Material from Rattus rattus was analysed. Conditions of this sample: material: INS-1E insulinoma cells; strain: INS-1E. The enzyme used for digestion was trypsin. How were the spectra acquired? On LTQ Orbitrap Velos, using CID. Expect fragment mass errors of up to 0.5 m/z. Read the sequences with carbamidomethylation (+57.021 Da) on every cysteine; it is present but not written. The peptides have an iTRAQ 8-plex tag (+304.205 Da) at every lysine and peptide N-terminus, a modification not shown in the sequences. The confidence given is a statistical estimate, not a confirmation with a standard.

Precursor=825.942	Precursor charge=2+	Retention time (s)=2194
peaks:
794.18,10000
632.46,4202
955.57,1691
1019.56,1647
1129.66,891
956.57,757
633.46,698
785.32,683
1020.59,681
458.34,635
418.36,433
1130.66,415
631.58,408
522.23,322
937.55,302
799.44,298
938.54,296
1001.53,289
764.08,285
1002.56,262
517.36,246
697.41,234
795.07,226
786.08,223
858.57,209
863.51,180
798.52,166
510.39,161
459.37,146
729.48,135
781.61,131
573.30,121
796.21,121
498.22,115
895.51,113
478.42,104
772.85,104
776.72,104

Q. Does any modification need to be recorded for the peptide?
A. Yes, it has oxidation on M8.

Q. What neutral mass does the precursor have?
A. 1649.869 Da; that is (m/z − 1.00728) times 2.

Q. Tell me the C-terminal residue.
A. R = arginine.

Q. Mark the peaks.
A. y4 522.23, y8 1019.56, b1 418.36, b2 517.36, b3 632.46, b4 729.48, b5 858.57, b7 1129.66, y8-H2O 1001.53, b3 M+1 633.46, y8 M+1 1020.59, b7 M+1 1130.66

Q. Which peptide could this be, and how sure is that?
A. LVDPERDM[Oxidation]SLR
Probability correct: 0.99